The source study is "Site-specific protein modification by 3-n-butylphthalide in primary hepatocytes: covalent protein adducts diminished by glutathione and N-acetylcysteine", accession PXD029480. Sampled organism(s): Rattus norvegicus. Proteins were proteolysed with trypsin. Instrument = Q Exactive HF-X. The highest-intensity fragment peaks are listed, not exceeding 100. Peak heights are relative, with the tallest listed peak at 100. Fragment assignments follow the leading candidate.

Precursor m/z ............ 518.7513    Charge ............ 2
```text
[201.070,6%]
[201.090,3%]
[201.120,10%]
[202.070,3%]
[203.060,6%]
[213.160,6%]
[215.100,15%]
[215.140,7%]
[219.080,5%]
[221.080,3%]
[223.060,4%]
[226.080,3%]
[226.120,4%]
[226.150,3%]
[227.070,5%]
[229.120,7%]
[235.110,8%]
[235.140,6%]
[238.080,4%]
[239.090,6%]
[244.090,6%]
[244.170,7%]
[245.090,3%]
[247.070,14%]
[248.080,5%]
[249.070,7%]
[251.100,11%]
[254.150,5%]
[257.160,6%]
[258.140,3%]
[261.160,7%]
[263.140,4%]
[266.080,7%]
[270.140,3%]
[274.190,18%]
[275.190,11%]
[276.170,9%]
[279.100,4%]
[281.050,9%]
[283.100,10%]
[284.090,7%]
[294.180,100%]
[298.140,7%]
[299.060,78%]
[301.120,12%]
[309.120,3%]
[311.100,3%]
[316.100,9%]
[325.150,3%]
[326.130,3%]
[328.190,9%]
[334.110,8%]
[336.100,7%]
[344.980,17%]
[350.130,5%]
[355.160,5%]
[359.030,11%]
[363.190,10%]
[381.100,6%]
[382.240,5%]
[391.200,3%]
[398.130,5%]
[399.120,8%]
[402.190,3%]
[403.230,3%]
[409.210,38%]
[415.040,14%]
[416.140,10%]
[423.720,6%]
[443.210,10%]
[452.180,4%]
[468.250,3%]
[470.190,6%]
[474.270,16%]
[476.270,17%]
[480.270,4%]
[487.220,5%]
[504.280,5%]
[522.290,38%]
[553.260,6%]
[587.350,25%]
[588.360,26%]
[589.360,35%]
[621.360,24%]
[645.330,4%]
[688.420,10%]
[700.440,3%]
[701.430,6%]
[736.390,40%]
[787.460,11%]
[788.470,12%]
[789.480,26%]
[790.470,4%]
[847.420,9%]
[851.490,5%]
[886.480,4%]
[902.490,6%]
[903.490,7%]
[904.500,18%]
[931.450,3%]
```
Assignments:
y2 294.180
y3 409.210
y4 522.290
y5 621.360
y6 736.390
b3 301.120
b4 416.140
y2-H2O 276.170
y3-H2O 391.200
y4-H2O 504.280
y7-NH3 847.420
y7-H2O²⁺ 423.720
b3-H2O 283.100
b3-NH3 284.090
b4-H2O 398.130
b4-NH3 399.120
int DVLD 443.210
Candidate peptides:
#1 DGQDVLDFK (confidence 99%)
PTMs: none | Chemical formula: C45H69N11O17 | Precursor error: +0.7 ppm | Intensity explained: 32% | Taxon: Rattus norvegicus | Order taken from the database: D1-Q3, F8-K9